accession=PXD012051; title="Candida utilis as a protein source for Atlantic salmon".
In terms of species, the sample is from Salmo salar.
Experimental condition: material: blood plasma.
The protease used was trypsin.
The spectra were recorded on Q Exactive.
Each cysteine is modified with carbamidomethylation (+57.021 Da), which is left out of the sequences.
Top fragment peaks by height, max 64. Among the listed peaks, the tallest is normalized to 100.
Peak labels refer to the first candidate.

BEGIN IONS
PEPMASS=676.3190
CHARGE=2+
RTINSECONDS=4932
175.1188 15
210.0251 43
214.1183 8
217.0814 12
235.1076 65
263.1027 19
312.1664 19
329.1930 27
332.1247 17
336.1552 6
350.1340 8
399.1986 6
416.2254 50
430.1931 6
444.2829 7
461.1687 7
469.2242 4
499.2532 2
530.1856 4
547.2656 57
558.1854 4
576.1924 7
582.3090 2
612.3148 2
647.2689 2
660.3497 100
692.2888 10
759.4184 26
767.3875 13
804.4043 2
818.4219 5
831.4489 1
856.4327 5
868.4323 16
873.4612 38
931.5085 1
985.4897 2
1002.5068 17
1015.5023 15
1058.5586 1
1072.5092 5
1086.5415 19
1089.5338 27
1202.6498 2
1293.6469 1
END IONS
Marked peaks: {"175.12": "y1+ +R", "329.19": "y3+ +PG", "416.23": "y4+ +S", "547.27": "y5+ +M", "660.35": "y6+ +L", "759.42": "y7+ +V", "873.46": "y8+ +N", "1002.51": "y9+ +E", "1089.53": "y10+ +S", "263.10": "b2+ +DF", "350.13": "b3+ +S", "692.29": "b6+ +ENV", "312.17": "y3-NH3+", "399.20": "y4-NH3+", "856.43": "y8-NH3+", "1072.51": "y10-NH3+", "332.12": "b3-H2O+", "461.17": "b4-H2O+", "576.19": "b5-NH3+", "235.11": "a2+", "214.12": "internal-NV", "217.08": "internal-SE", "430.19": "internal-SENV"}
Putative IDs:
1. DFSENVLMSPGR | 99%
Mods: none
Calculated mass: 1350.6238 Da
Explained intensity: 78%
Observed mass: 1350.623 Da
Residues the ladder does not order: D1-F2, P10-G11